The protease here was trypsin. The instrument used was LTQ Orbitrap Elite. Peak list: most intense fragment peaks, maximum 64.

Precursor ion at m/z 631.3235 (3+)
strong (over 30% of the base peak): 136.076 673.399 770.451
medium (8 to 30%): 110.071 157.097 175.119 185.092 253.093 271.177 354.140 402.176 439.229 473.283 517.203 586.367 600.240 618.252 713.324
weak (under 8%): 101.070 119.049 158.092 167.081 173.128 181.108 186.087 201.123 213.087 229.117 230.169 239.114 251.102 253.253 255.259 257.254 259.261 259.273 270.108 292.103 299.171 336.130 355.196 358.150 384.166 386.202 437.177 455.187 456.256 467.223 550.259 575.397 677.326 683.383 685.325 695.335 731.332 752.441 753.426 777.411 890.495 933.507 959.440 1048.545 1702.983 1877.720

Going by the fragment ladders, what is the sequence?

The precursor ion at m/z 631.3235 carries charge 3+, so its neutral mass is 1890.949 Da.

With water plus a proton (19.018) as the starting point, the y ladder from the C-terminus reads:
y1 175.119: +156.101 = R
y(n) 473.283: +298.164 = unidentified residues
y(n) 586.367: +113.084 = L/I
y(n) 673.399: +87.032 = S
y(n) 770.451: +97.052 = P
y(n) 933.507: +163.056 = Y
y(n) 1048.545: +115.038 = D
The last y ion falls 843.41 short of MH+, which corresponds to unidentified residues

b ions, from the N-terminus, starting at a proton (1.007):
b(n) 402.176: +401.169 = unidentified residues
b(n) 517.203: +115.027 = D
b(n) 618.252: +101.049 = T
b(n) 731.332: +113.080 = L/I
b(n) 959.440: +228.108 = maybe D + L/I, or E + V, or M + P; order not shown

Joining the ladders at b 731.332 and y 1048.545: 113.09 = L/I

Sequence with mass gaps: <401.169>DTLLDYPSL<298.164>R. L stands for leucine or isoleucine, which have the same mass.

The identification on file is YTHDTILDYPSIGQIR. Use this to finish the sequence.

The gap of 401.169 is YTH, calculated 401.170.
The gap of 298.164 is GQI, calculated 298.164.
Peptide mass: 1890.948 Da (calculated).

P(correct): 99%
Identified fragments: y_1 175.119; y_4 473.283; y_5 586.367; y_6 673.399; y_7 770.451; y_8 933.507; y_9 1048.545; b_3 402.176; b_4 517.203; b_5 618.252; b_6 731.332; b_8 959.440; y_1-NH3 158.092; y_2-NH3 271.177; y_4-NH3 456.256; y_7-H2O 752.441; y_7-NH3 753.426; b_3-H2O 384.166; b_5-H2O 600.240; b_6-H2O 713.324; int. PS-CO 157.097; int. PS-H2O 167.081; int. SI-CO 173.128; int. PS 185.092; int. GQ 186.087; int. SI 201.123; int. LD 229.117; int. TH 239.114; int. HD 253.093; int. IGQ 299.171; int. THD-H2O 336.130; int. THD 354.140; int. PSIG 355.196; int. SIGQ 386.202; int. THDT 455.187; int. HDTI 467.223; Q immonium 101.070; H immonium 110.071; Y immonium 136.076